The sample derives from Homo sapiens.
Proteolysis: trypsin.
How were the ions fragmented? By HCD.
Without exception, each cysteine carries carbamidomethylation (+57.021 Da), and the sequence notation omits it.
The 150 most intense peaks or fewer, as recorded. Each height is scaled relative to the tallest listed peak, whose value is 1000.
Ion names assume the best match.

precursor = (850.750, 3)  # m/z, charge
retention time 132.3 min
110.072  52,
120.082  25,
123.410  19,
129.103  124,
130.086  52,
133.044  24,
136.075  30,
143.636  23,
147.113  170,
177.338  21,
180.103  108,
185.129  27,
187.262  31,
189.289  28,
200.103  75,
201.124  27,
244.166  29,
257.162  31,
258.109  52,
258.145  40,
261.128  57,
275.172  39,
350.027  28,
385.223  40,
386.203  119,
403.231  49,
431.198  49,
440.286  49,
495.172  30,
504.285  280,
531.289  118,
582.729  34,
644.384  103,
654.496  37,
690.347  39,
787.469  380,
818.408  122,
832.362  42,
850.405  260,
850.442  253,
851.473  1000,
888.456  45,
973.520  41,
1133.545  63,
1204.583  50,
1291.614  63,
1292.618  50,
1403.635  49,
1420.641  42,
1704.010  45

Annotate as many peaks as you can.
147.113 y1, 275.172 y2, 403.231 y3, 531.289 y4, 644.384 y5, 973.520 y8, 1133.545 y9, 1204.583 y10, 1291.614 y11, 1420.641 y12, 261.128 b2, 690.347 b6, 818.408 b8, 129.103 y1-H2O, 130.086 y1-NH3, 257.162 y2-H2O, 258.145 y2-NH3, 385.223 y3-H2O, 386.203 y3-NH3, 1403.635 y12-NH3, 431.198 b4-H2O, 185.129 AL internal, 200.103 AQ internal, 258.109 QE internal, 133.044 immonium C(cam), 1292.618 y11 13C

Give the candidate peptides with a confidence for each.
IM[Oxidation]STLQGALAQESACNNTLQQQK
Conf.: 99%

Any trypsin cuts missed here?
Zero missed sites.

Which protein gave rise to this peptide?
Mitotic checkpoint serine/threonine-protein kinase BUB1 beta (BUB1B, O60566), residues 37 to 59.